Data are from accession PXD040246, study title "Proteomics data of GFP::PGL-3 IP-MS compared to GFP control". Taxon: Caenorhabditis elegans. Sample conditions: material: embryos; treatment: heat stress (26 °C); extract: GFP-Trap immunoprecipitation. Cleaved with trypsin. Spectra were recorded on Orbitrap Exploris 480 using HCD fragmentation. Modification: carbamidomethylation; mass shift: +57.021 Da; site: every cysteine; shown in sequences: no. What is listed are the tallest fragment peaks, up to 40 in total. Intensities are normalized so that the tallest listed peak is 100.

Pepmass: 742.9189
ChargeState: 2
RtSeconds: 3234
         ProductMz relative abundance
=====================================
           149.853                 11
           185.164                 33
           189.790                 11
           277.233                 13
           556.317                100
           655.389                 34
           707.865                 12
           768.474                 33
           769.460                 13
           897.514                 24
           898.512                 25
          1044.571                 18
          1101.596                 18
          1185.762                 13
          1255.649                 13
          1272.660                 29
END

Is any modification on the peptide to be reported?
Nope.

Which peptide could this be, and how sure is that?
VLGNGFELVPLGGGR (confidence 0.90)

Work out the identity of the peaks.
556.32: y6
655.39: y7
768.47: y8
897.51: y9
1044.57: y10
1101.60: y11
1272.66: y13
1255.65: y13-NH3
185.16: a2
898.51: y9 M+1

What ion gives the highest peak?
What appears at m/z 556.317 is y6, namely the last 6 residues (PLGGGR), charge 1+.

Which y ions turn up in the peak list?
y6, y7, y8, y9, y10, y11 and y13.

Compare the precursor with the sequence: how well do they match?
Theory gives m/z 742.9146; the error is then +5.7 ppm.